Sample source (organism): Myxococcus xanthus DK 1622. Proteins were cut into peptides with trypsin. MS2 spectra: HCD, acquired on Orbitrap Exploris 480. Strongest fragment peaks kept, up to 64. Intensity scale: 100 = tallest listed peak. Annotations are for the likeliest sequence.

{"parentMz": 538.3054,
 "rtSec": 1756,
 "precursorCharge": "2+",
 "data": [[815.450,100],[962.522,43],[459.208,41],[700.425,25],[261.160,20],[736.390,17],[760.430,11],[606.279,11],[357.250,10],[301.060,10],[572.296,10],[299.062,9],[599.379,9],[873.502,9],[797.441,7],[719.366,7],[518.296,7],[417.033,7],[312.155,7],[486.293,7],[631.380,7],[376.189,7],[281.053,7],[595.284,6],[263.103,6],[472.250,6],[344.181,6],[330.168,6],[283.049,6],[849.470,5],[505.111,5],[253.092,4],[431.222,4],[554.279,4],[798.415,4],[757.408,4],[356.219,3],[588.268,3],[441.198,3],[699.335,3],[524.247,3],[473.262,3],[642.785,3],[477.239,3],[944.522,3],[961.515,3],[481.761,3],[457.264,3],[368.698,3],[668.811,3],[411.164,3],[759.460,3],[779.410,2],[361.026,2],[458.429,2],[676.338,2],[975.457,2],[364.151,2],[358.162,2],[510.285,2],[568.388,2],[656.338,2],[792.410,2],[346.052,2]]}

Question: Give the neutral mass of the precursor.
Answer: M = (m/z − 1.00728) × 2 = 1074.596 Da.

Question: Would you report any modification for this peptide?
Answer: No, none.

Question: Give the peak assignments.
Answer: 815.450 [y7]; 962.522 [y8]; 459.208 [int DTLE]; 700.425 [y6]; 261.160 [b2]; 357.250 [y3]; 599.379 [y5]; 797.441 [y7-H2O]; 719.366 [b6]; 312.155 [int DTL-H2O]; 486.293 [y4]; 376.189 [b3]; 263.103 [int FD]; 344.181 [int TLE]; 330.168 [int DTL]; 798.415 [y7-NH3]; 356.219 [int LEI]; 477.239 [b4]; 944.522 [y8-H2O]; 481.761 [y8^2+]; 457.264 [int TLEI]; 364.151 [int FDT]

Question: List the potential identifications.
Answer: LFDTLEIPK
Confidence in the match: very strong
Competing matches: none